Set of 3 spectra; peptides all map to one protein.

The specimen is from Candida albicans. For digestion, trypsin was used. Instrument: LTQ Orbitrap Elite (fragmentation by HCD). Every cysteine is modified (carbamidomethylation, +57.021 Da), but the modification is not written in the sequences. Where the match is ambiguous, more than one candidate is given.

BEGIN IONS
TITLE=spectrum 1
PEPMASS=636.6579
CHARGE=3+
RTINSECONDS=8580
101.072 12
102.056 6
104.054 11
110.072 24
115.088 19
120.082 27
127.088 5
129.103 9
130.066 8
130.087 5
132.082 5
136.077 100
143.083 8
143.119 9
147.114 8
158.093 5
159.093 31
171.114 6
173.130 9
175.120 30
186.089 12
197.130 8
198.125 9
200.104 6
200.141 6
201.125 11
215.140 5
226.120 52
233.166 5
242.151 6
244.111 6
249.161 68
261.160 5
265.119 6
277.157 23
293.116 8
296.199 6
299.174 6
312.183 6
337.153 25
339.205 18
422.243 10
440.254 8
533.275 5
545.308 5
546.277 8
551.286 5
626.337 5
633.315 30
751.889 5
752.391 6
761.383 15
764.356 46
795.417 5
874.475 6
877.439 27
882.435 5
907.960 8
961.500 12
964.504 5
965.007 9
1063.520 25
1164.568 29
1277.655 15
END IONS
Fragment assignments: 175.120 [y1] | 312.183 [y2] | 546.277 [y4] | 633.315 [y5] | 764.356 [y6] | 877.439 [y7] | 1063.520 [y8] | 1164.568 [y9] | 1277.655 [y10] | 751.889 [y12++] | 277.157 [b2] | 158.093 [y1-NH3] | 249.161 [a2] | 197.130 [internal-LT-H2O] | 198.125 [internal-PQ-CO] | 215.140 [internal-LT] | 226.120 [internal-PQ] | 242.151 [internal-QL] | 265.119 [internal-YE-CO] | 293.116 [internal-YE] | 339.205 [internal-PQL] | 440.254 [internal-PQLT] | 626.337 [internal-PQLTW] | 101.072 [imm(Q)] | 102.056 [imm(E)] | 104.054 [imm(M)] | 110.072 [imm(H)] | 120.082 [imm(F)] | 136.077 [imm(Y)] | 159.093 [imm(W)] | 752.391 [y12++ 13C]
Suggested sequence: IYEPQLTWIMSSFHR
Probability: 99%
Alternative assignments: n/a

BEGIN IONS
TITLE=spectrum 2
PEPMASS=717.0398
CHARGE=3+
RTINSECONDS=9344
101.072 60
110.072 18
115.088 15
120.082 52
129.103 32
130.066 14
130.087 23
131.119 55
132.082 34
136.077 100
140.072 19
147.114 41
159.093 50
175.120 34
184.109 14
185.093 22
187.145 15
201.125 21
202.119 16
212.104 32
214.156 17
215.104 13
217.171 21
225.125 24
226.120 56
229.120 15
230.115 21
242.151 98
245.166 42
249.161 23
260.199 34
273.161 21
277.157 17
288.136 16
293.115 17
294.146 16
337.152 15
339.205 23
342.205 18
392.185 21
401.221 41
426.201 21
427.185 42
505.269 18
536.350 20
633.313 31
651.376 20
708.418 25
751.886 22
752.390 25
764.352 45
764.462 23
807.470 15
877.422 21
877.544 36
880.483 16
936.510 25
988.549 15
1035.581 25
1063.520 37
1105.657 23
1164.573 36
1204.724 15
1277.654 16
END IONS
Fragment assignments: 175.120 [y1] | 633.313 [y5] | 764.352 [y6] | 1063.520 [y8] | 1164.573 [y9] | 1277.654 [y10] | 751.886 [y12++] | 242.151 [b2] | 225.125 [b2-NH3] | 214.156 [a2] | 339.205 [internal-PQL] | 401.221 [internal-LTW] | 101.072 [imm(Q)] | 110.072 [imm(H)] | 120.082 [imm(F)] | 136.077 [imm(Y)] | 159.093 [imm(W)] | 752.390 [y12++ 13C]
Suggested sequence: LQIYEPQLTWIMSSFHR
Probability: 99%
Alternative assignments: n/a

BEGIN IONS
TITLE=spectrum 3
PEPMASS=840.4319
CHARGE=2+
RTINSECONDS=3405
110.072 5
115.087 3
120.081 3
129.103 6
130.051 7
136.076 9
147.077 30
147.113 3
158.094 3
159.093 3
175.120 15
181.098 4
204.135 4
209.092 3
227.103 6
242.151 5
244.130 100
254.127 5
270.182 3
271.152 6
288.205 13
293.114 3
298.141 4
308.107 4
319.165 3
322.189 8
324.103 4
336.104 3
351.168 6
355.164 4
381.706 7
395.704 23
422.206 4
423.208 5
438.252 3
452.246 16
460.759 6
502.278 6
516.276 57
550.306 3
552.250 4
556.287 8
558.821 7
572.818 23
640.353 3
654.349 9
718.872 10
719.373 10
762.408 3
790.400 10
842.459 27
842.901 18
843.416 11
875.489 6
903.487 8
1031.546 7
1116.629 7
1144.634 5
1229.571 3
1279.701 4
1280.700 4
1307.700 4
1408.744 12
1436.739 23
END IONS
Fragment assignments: 147.077 [y1] | 244.130 [y2] | 271.152 [b2] | 556.287 [b5] | 790.400 [b7] | 395.704 [b7++] | 903.487 [b8] | 452.246 [b8++] | 1031.546 [b9] | 516.276 [b9++] | 1144.634 [b10] | 572.818 [b10++] | 1307.700 [b11] | 654.349 [b11++] | 1436.739 [b12] | 718.872 [b12++] | 130.051 [y1-NH3] | 227.103 [y2-NH3] | 355.164 [y3-H2O] | 254.127 [b2-NH3] | 762.408 [a7] | 875.489 [a8] | 1116.629 [a10] | 1279.701 [a11] | 1408.744 [a12] | 242.151 [internal-LQ] | 293.114 [internal-YE] | 110.072 [imm(H)] | 136.076 [imm(Y)] | 719.373 [b12++ 13C] | 1280.700 [a11 13C]
Suggested sequence: NRPTSPHLQIYEPQ
Probability: 99%
Alternative assignments: n/a

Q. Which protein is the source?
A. Uncharacterized protein (CAALFM_C201690WA, Q5ALU6).

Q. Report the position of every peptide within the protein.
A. NRPTSPHLQIYEPQ (52-65), LQIYEPQLTWIMSSFHR (59-75), IYEPQLTWIMSSFHR (61-75).

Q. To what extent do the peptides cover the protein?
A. Covered residues: 24/176 (14%).